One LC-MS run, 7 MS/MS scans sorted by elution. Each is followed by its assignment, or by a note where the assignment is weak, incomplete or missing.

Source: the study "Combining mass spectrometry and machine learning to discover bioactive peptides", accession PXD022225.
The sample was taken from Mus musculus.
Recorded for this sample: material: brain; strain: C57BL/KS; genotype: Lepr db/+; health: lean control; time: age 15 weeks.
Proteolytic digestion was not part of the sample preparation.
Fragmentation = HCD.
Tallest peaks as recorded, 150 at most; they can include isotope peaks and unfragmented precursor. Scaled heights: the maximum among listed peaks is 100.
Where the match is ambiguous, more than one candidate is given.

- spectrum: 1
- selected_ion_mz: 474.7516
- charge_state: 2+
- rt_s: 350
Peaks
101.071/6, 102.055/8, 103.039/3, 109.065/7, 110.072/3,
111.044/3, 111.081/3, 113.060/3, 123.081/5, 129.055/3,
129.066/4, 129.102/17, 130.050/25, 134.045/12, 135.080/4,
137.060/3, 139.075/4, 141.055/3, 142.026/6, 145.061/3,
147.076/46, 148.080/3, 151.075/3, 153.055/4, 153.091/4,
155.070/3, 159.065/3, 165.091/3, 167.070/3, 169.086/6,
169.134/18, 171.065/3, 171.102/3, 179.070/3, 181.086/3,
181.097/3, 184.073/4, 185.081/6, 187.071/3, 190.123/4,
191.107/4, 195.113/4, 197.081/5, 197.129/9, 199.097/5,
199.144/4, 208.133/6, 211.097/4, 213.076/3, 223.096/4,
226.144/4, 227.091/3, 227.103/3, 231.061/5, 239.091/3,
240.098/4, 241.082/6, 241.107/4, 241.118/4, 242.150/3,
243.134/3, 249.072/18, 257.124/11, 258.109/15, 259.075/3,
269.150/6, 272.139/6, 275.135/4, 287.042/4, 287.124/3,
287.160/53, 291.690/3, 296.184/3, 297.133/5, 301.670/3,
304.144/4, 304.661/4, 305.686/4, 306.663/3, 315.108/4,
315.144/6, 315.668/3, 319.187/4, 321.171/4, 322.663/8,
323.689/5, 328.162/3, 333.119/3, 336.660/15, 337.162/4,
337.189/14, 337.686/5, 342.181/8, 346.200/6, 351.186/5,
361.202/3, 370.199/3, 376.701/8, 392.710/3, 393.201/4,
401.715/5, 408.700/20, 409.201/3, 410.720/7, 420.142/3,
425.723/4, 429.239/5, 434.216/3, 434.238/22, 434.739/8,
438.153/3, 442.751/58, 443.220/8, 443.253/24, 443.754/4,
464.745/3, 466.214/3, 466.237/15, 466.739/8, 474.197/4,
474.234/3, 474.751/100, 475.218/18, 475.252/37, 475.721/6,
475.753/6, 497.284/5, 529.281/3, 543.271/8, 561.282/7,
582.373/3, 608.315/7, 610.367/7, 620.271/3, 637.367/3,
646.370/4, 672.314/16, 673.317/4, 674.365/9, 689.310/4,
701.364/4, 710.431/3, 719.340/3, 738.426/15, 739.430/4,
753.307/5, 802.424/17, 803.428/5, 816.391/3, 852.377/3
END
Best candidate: unidentified
Observed mass: 947.489 Da

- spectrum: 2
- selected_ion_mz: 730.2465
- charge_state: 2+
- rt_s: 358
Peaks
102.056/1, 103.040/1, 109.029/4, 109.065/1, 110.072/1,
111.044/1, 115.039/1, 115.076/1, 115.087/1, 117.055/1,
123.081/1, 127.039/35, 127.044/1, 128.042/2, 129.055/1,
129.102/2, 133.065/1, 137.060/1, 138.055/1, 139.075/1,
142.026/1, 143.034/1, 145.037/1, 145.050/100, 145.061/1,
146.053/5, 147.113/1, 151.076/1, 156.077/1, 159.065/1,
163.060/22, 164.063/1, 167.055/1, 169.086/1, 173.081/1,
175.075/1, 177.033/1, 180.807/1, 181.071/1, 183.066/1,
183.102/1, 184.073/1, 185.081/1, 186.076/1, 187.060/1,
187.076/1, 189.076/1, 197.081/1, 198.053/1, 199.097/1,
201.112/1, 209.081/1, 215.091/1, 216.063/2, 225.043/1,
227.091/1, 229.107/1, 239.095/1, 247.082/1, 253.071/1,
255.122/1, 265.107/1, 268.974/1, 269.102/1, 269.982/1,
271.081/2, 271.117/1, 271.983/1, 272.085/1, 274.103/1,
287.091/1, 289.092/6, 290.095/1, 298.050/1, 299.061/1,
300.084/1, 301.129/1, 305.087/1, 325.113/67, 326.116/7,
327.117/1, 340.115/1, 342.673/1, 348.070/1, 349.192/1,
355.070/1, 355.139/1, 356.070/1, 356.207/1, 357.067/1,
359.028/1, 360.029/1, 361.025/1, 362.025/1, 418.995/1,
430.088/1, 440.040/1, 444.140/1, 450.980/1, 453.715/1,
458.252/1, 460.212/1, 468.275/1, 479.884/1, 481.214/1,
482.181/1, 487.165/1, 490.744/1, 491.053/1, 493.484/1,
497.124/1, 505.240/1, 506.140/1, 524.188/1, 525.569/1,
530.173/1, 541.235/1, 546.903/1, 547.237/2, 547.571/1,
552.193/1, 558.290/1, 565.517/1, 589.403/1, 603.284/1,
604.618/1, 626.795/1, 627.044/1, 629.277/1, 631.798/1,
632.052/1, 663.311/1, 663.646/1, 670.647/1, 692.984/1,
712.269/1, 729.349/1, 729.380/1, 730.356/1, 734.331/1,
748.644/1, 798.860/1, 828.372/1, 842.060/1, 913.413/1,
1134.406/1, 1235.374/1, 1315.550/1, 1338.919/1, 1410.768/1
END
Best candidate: not identified
Observed mass: 1458.478 Da

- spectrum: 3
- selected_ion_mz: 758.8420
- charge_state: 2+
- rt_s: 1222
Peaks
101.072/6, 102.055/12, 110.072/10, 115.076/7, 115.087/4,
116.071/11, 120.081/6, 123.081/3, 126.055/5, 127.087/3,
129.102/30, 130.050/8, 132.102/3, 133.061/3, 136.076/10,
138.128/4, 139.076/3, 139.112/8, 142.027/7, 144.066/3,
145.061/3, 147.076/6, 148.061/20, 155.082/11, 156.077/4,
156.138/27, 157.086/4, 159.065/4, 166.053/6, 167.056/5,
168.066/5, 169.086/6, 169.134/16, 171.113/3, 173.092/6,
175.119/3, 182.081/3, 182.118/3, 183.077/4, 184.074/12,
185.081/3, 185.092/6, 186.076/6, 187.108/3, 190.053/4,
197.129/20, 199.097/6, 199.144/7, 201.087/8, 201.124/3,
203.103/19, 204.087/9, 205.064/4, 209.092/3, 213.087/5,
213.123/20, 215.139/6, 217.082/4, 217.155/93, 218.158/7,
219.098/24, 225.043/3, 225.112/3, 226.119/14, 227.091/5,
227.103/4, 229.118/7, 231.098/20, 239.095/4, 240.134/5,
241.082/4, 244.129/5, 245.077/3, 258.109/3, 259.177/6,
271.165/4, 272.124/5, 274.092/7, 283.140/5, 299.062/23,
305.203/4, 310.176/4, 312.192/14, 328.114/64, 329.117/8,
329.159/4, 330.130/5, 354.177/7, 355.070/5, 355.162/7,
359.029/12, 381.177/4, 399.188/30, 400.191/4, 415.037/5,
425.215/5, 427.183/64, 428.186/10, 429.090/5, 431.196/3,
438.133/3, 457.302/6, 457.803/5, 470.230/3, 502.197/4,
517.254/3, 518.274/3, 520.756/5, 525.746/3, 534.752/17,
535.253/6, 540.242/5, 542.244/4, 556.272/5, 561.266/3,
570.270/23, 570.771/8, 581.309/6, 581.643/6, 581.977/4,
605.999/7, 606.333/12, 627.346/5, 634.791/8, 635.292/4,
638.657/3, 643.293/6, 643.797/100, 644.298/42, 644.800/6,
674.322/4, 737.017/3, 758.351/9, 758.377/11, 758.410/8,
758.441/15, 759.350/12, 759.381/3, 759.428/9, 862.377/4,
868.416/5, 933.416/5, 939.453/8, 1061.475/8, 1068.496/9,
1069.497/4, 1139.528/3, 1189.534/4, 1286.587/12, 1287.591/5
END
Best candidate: TEPGAGAADKEAAEAE 90%
Theoretical neutral mass: 1515.6689 Da
Mass error: +0.4 ppm
Taxon: Mus musculus
Observed mass: 1515.669 Da
Order taken from the database: T1-E2, G4-A5, G6-A7, D9-E14
What each peak is: 102.055: Imm-E, 130.050: y1-H2O, 148.061: y1, 201.087: y2-H2O, 203.103: a2, 213.087: b2-H2O, 219.098: y2, 226.119: internal PGA, 231.098: b2, 258.109: internal AAD, 272.124: internal EAA, 283.140: internal PGAG, 330.130: y3-H2O, 354.177: internal PGAGA, 355.162: internal EPGA, 425.215: internal PGAGAA, 634.791: y14-H2O^2, 635.292: y14-H2O^2 isotope, 643.797: y14^2, 644.298: y14^2 isotope, 644.800: y14^2 2nd isotope, 862.377: y8, 933.416: y9, 1061.475: y11, 1189.534: y13, 1286.587: y14, 1287.591: y14 isotope

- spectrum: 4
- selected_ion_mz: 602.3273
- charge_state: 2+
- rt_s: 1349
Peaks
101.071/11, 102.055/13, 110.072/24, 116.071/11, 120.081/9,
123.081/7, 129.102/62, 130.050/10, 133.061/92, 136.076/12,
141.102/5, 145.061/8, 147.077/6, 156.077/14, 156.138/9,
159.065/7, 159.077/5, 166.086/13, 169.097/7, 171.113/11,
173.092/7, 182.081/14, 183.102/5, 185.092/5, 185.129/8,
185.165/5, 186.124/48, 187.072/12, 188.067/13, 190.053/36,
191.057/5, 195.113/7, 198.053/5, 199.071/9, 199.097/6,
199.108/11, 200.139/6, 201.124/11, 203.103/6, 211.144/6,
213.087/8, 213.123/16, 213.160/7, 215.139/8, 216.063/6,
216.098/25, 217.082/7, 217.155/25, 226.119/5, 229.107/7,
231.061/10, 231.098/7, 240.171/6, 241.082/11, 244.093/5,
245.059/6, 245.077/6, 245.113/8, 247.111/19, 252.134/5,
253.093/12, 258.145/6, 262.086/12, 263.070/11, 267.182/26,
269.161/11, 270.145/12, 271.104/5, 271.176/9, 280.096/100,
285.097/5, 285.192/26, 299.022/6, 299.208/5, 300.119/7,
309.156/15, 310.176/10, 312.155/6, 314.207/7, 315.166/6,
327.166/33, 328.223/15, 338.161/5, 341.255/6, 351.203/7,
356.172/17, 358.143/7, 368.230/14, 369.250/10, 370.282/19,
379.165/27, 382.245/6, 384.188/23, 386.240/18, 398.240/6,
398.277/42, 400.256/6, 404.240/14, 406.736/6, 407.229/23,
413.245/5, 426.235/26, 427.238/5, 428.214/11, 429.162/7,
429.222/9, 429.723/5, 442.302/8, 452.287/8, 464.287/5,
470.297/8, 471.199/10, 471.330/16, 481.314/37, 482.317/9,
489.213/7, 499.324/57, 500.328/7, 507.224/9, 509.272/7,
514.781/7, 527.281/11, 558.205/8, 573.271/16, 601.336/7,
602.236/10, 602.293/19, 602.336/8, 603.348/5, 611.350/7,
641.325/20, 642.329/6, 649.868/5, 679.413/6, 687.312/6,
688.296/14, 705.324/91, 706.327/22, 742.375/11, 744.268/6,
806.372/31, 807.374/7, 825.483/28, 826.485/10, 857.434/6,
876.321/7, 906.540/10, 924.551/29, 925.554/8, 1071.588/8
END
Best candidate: GKVLTPTQVM(+15.99)N 90%
Theoretical neutral mass: 1202.6329 Da
Mass error: +5.9 ppm
Observed mass: 1202.640 Da
Order taken from the database: G1-K2, P6-T7
What each peak is: 101.071: Imm-Q, 133.061: y1, 169.097: b2-NH3, 171.113: internal TP-CO, 185.165: internal VL-CO, 186.124: b2, 199.108: internal TP, 213.160: internal VL, 215.139: internal LT, 216.098: y2-CH4SO, 247.111: internal VM(+15.99), 262.086: y2-H2O, 263.070: y2-NH3, 267.182: b3-H2O, 280.096: y2, 285.192: b3, 309.156: internal PTQ-H2O, 314.207: internal VLT, 315.166: y3-CH4SO, 327.166: internal PTQ, 341.255: internal KVL, 370.282: a4, 379.165: y3, 398.277: b4, 404.240: b8-H2O^2, 413.245: b8^2, 426.235: internal PTQV, 427.238: internal PTQV isotope, 428.214: internal TPTQ, 442.302: internal KVLT, 471.330: a5, 481.314: b5-H2O, 482.317: b5-H2O isotope, 489.213: y4-H2O, 499.324: b5, 500.328: b5 isotope, 507.224: y4, 573.271: internal PTQVM(+15.99), 641.325: y6-CH4SO, 642.329: y6-CH4SO isotope, 679.413: b7-H2O, 687.312: y6-H2O, 688.296: y6-NH3, 705.324: y6, 706.327: y6 isotope, 742.375: y7-CH4SO, 806.372: y7, 807.374: y7 isotope, 825.483: b8, 826.485: b8 isotope, 906.540: b9-H2O, 924.551: b9, 925.554: b9 isotope, 1071.588: b10

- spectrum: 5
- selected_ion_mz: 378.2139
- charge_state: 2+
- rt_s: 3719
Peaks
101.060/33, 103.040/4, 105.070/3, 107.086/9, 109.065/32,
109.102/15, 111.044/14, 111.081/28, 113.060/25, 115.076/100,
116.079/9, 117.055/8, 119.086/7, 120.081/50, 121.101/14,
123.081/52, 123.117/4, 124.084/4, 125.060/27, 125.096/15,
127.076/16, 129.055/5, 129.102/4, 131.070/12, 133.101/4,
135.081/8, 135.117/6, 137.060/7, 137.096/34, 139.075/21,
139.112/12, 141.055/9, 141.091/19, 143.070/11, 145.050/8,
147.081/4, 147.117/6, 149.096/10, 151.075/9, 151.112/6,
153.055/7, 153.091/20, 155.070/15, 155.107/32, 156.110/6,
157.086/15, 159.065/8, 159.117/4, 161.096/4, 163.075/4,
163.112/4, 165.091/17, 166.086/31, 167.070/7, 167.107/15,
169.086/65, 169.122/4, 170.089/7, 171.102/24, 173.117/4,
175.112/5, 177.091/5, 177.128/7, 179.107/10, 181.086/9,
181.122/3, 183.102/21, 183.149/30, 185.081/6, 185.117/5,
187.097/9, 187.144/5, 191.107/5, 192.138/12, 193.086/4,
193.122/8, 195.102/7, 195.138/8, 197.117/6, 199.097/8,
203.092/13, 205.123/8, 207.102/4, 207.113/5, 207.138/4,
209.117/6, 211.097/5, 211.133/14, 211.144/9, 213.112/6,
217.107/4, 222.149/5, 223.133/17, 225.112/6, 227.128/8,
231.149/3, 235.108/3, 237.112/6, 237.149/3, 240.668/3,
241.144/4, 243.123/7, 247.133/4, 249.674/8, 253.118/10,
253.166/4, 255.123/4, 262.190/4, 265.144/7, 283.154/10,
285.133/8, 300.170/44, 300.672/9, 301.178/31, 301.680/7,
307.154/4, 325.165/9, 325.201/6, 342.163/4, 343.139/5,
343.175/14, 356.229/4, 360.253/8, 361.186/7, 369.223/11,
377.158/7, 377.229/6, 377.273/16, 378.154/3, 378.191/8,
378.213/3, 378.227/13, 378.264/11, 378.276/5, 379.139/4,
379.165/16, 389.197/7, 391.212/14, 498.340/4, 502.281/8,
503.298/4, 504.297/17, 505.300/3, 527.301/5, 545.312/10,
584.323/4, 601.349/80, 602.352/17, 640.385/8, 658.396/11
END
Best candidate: unknown
Observed mass: 754.413 Da

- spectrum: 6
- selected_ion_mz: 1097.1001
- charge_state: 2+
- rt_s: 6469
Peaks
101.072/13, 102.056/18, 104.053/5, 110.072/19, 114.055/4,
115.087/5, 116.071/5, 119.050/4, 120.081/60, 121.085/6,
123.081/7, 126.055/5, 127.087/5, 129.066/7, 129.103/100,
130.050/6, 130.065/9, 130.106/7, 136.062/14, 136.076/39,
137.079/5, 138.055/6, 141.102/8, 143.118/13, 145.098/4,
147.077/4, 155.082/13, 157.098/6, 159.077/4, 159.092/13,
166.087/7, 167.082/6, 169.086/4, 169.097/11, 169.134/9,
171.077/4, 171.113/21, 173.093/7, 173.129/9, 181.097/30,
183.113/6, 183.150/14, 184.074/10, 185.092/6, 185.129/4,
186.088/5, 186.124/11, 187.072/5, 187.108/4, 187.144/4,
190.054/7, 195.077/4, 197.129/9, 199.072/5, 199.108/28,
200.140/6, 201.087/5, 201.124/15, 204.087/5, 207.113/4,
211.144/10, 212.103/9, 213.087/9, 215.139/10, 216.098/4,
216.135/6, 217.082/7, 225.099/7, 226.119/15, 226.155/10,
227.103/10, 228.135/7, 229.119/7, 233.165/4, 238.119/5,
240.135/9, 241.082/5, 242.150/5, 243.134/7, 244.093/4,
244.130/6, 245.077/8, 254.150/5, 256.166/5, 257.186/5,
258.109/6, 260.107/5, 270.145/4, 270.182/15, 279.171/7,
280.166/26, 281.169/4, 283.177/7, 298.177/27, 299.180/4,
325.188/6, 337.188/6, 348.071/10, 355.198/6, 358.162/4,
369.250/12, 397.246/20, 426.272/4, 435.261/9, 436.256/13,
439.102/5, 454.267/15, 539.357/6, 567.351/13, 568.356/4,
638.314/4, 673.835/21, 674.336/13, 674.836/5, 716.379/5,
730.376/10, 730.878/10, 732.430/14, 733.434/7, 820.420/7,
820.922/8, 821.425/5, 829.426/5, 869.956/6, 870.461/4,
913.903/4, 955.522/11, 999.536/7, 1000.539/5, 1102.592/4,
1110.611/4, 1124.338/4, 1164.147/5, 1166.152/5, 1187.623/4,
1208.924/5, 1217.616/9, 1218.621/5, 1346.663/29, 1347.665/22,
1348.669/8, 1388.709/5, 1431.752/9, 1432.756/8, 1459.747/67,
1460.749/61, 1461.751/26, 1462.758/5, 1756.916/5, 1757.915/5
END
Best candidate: no peptide assigned
Observed mass: 2192.186 Da

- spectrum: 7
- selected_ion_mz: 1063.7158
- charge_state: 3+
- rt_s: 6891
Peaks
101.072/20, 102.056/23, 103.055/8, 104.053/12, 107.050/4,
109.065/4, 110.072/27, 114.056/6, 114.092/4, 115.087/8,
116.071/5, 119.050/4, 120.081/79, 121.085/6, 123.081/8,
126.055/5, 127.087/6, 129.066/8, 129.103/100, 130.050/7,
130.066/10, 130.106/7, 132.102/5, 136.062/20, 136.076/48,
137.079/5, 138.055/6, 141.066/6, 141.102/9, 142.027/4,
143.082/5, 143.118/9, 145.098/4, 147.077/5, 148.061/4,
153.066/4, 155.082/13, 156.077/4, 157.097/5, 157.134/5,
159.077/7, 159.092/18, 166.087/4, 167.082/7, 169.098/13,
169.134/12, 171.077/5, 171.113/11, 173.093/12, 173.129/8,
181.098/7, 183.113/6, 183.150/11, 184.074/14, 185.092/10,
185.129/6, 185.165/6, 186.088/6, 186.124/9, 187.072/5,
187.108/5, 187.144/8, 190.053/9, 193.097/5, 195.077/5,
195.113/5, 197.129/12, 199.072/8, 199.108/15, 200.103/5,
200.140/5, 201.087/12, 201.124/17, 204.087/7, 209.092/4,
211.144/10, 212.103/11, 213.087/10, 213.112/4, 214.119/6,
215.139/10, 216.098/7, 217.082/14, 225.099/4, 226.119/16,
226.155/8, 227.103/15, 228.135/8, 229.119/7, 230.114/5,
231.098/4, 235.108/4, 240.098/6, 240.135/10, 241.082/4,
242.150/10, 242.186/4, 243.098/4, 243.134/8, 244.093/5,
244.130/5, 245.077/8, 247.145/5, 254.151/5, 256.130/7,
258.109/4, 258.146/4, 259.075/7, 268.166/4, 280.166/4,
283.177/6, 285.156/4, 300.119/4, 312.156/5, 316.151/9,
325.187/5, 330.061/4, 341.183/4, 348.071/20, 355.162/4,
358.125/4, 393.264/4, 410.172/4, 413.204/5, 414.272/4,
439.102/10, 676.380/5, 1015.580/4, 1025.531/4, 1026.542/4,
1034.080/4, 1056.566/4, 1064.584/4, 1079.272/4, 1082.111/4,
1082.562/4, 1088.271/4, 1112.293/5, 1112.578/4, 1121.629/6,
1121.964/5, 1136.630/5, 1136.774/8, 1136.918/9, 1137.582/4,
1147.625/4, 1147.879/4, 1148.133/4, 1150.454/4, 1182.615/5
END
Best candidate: none found
Observed mass: 3188.126 Da